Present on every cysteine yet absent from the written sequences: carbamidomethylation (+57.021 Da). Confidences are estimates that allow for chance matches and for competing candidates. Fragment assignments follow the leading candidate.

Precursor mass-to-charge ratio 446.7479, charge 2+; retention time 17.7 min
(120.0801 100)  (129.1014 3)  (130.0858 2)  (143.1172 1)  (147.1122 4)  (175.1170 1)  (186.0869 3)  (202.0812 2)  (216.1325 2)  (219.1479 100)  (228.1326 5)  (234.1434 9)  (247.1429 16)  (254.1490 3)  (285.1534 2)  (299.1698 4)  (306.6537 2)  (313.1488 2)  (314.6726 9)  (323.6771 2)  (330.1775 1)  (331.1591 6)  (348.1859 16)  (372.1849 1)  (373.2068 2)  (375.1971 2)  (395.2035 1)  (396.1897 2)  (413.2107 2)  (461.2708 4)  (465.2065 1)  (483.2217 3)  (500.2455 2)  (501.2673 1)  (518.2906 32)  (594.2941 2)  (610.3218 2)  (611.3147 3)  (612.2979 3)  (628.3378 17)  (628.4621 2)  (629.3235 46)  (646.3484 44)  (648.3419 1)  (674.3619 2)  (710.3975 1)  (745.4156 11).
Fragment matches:
y1 +K 147.11
y2 +S 234.14
y3 +N 348.19
y4 +I 461.27
y5 +G 518.29
y6 +Q 646.35
y6 2+ 323.68
y7 +V 745.42
b2 +FV 247.14
b3 +Q 375.20
y1-H2O 129.10
y1-NH3 130.09
y2-H2O 216.13
y3-H2O 330.18
y3-NH3 331.16
y5-NH3 501.27
y6-H2O 628.34
y6-NH3 629.32
y6-H2O 2+ 314.67
a2 219.15
internal QG 186.09
internal NS 202.08
internal VQ 228.13
internal VQG 285.15
internal QGI 299.17
internal GINS 372.18
internal QGIN 413.21
imm F 120.08
Rank 1: FVQGINSK
Match confidence: 0.99
Mass error: -0.2 ppm
Intensity explained: 93%
Backbone bonds with an ion: 7 of 7
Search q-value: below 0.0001
Taxon: Caenorhabditis elegans
Neutral mass: 891.481 Da
Order not fixed by the main ion series: none

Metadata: Sample from Caenorhabditis elegans. Recorded for this sample: material: embryos; treatment: heat stress (26 °C); extract: GFP-Trap immunoprecipitation. enzyme=trypsin. MS/MS on Orbitrap Exploris 480, fragmentation by HCD.